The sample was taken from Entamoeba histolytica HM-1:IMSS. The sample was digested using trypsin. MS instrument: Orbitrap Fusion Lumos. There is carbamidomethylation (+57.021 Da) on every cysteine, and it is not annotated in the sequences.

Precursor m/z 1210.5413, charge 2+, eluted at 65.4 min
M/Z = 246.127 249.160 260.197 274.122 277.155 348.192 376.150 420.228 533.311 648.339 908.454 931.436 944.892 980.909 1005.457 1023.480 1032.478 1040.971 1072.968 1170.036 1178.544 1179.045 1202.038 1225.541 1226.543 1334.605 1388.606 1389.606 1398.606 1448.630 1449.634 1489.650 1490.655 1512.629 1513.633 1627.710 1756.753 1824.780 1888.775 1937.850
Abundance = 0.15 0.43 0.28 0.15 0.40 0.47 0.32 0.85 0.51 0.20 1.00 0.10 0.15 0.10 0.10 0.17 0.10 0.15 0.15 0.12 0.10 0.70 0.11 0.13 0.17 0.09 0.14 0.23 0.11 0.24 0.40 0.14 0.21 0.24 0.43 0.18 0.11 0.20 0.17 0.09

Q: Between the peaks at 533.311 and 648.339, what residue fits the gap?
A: The difference is 115.028, which corresponds to aspartate (D), residue mass 115.027.

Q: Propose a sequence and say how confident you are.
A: YIALGM(+15.99)EHTYSDDPYDICLK
Confidence: 0.99

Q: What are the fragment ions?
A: 246.127 (internal IC-CO), 249.160 (a2), 260.197 (y2), 274.122 (internal IC), 277.155 (b2), 348.192 (b3), 376.150 (internal DPY), 420.228 (y3), 533.311 (y4), 648.339 (y5), 908.454 (y7), 931.436 (b8), 1023.480 (y8), 1032.478 (b9), 1178.544 (precursor-CH4SO²⁺), 1202.038 (precursor-NH3²⁺), 1225.541 (y10), 1226.543 (y10 iso1), 1388.606 (y11), 1389.606 (y11 iso1), 1448.630 (b13-CH4SO), 1449.634 (b13-CH4SO iso1), 1489.650 (y12), 1490.655 (y12 iso1), 1512.629 (b13), 1513.633 (b13 iso1)